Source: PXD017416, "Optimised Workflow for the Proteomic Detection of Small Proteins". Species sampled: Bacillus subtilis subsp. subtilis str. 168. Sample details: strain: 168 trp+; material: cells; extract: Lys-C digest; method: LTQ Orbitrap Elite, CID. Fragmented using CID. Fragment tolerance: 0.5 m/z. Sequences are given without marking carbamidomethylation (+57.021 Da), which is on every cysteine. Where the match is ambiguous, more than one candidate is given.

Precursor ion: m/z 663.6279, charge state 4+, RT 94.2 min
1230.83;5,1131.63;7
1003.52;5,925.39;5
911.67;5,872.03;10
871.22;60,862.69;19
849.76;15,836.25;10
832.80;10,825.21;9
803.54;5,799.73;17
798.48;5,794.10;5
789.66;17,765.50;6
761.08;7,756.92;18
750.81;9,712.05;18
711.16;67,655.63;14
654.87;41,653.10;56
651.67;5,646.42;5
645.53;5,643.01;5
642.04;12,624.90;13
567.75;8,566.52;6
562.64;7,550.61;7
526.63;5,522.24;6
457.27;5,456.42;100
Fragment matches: y8 (911.67), y8^2 (456.42), y14^2 (761.08), y15^2 +G (789.66), y16^2 +A (825.21), y16^3 (550.61), y23^3 (799.73), y24^3 +V (832.80), b4 (522.24), b7 +PAI (803.54), b9 +AE (1003.52), b11 +AG (1131.63), b11^2 (566.52), b12 +V (1230.83), b17^2 (871.22), y12^2 or y19^3 (654.87), y21^3 or y13^2 (711.16)
Hits:
  (carb)-LVEHPAIAEAGVIGKPDPVRGEIIK [leaning, 80%]
Precursor neutral mass: 2650.482 Da